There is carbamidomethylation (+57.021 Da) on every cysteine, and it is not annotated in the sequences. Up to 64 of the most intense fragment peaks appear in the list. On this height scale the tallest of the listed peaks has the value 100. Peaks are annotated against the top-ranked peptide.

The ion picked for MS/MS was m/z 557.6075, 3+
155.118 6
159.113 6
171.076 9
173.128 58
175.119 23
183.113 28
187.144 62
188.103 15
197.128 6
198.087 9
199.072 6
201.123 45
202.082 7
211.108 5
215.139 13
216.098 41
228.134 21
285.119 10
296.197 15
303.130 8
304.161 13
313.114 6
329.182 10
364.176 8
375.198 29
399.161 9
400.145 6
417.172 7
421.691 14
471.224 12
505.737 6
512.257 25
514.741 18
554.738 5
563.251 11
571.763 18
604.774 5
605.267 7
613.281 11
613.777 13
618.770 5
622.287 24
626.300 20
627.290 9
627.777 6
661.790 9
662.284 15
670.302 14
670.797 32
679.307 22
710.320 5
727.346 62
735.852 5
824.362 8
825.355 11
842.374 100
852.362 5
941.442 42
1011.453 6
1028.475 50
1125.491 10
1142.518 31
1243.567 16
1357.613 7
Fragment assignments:
- 175.12: y(1)
- 304.16: y(2)
- 375.20: y(3)
- 188.10: y(3)++
- 512.26: y(4)
- 626.30: y(5)
- 727.35: y(6)
- 364.18: y(6)++
- 842.37: y(7)
- 421.69: y(7)++
- 941.44: y(8)
- 471.22: y(8)++
- 1028.48: y(9)
- 514.74: y(9)++
- 1142.52: y(10)
- 571.76: y(10)++
- 1243.57: y(11)
- 622.29: y(11)++
- 1357.61: y(12)
- 679.31: y(12)++
- 735.85: y(13)++
- 201.12: b(2)
- 710.32: y(6)-NH3
- 824.36: y(7)-H2O
- 825.36: y(7)-NH3
- 1011.45: y(9)-NH3
- 505.74: y(9)-H2O++
- 1125.49: y(10)-NH3
- 563.25: y(10)-NH3++
- 613.28: y(11)-H2O++
- 613.78: y(11)-NH3++
- 670.30: y(12)-H2O++
- 670.80: y(12)-NH3++
- 183.11: b(2)-H2O
- 296.20: b(3)-H2O
- 173.13: a(2)
- 187.14: internal-TI-CO
- 197.13: internal-TI-H2O
- 198.09: internal-NT-H2O
- 202.08: internal-NS
- 215.14: internal-TI
- 216.10: internal-NT
- 228.13: internal-IN
- 285.12: internal-TNS-H2O
- 303.13: internal-TNS
- 329.18: internal-TIN
- 417.17: internal-NTNS
Proposed peptide: VTINTNSVDTNHAER (confidence 0.99)
Modified residues: none; Chemical formula: C67H111N23O27; Mass error: -0.8 ppm; Intensity explained: 90%; Bonds covered: 13 of 14; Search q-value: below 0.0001; Protein: UPF0312 protein PA0423 (PA0423, Q9I690); Protein positions: 74-88

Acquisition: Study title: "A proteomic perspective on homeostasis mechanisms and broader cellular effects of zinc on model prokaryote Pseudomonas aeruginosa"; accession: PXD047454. Material from Pseudomonas aeruginosa PAO1 was analysed. Experimental condition: material: cells; medium: M9 minimal medium; time: 16 h (mid-log phase). Enzyme used for proteolysis: trypsin. Recorded on Q Exactive.